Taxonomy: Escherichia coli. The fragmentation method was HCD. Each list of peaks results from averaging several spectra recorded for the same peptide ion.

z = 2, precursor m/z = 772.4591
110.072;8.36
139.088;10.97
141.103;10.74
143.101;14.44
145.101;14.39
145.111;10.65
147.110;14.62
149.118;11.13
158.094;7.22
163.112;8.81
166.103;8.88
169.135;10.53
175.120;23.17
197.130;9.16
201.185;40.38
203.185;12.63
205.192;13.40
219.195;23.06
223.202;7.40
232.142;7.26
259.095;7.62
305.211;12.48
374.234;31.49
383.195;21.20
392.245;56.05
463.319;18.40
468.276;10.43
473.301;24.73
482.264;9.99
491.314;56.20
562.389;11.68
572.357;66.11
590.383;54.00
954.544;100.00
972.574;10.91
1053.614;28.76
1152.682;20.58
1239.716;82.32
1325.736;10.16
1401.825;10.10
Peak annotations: y1 (175.120), y2 (232.142), y5 (572.357), y9 (954.544), y10 (1053.614), y11 (1152.682), b1 (392.245), b2 (491.314), b3 (590.383), b7 (972.574), y1-NH3 (158.094), a2 (463.319), a3 (562.389), int VP-CO (169.135), int VP (197.130), int PVAD (383.195), int PVADV (482.264), cleaved tag (305.211)
What it could be:
* [iTRAQ8plex]-SVVPVADVLQGR - 0.99
Formula: C61[13C]7H118N19[15N]O20
Order not shown by the fragments: P4-D7, V8-Q10